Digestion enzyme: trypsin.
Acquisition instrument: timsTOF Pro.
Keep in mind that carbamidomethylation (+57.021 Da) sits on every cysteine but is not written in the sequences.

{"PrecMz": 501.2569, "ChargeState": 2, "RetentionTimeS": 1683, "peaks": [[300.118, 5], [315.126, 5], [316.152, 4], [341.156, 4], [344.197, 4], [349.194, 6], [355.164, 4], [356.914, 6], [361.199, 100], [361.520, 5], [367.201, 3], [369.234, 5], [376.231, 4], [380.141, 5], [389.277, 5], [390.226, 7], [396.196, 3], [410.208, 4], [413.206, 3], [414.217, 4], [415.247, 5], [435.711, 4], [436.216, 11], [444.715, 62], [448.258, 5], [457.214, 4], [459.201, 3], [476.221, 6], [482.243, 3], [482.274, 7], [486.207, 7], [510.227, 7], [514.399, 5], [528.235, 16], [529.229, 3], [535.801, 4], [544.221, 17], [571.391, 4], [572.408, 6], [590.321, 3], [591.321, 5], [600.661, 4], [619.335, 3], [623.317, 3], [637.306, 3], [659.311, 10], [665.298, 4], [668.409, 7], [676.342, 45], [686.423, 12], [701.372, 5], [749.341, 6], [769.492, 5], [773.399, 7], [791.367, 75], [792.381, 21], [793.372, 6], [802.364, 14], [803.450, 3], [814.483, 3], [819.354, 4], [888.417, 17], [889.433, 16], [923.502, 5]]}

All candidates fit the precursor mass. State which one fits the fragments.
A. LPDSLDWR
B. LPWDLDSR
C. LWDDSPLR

LPDSLDWR, choice A. The matched b and y ions number 8 for A, 4 for B and 2 for C.

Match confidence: secure, 99%
Identified fragments: 361.199: y2, 476.221: y3, 676.342: y5, 791.367: y6, 396.196: y6++, 888.417: y7, 444.715: y7++, 413.206: b4, 459.201: y3-NH3, 659.311: y5-NH3, 435.711: y7-H2O++, 300.118: internal-PDS, 316.152: internal-DSL